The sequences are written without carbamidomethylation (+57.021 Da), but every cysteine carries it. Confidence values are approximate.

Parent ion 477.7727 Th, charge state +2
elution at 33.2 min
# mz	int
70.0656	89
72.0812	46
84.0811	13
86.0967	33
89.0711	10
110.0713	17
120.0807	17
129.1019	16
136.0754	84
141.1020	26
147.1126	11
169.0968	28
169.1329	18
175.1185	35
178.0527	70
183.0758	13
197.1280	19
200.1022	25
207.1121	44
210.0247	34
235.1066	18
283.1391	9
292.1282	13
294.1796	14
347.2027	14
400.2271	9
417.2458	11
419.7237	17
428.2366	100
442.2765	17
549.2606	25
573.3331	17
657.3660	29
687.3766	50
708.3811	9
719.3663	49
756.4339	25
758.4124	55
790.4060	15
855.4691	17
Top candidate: VPANGVIER
Match confidence: 99%
Modified residues: none; Formula: C41H71N13O13; Mass error: +1.5 ppm; Share of listed intensity explained: 49%; Bond coverage: 6 of 8; Protein match: Phosphatidylserine decarboxylase proenzyme (psd, A0A9R0P6J9); Location: 125-133; Residues whose order the peaks leave open: G5-V6, I7-E8
Peak labels:
* 70.0656 = immonium P
* 72.0812 = immonium V
* 86.0967 = immonium L/I
* 141.1020 = int. PA-CO
* 169.0968 = int. PA
* 169.1329 = a(2)
* 175.1185 = y(1)
* 197.1280 = b(2)
* 283.1391 = int. PAN
* 417.2458 = y(3)
* 419.7237 = y(8)-NH3(2+)
* 428.2366 = y(8)(2+)
* 573.3331 = y(5)
* 687.3766 = y(6)
* 758.4124 = y(7)
* 855.4691 = y(8)

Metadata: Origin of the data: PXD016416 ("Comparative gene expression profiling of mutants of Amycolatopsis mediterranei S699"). Sampled organism(s): Amycolatopsis mediterranei S699. Sample conditions: material: cells. Protein digestion was performed with trypsin. Mass spectrometer used: Q Exactive.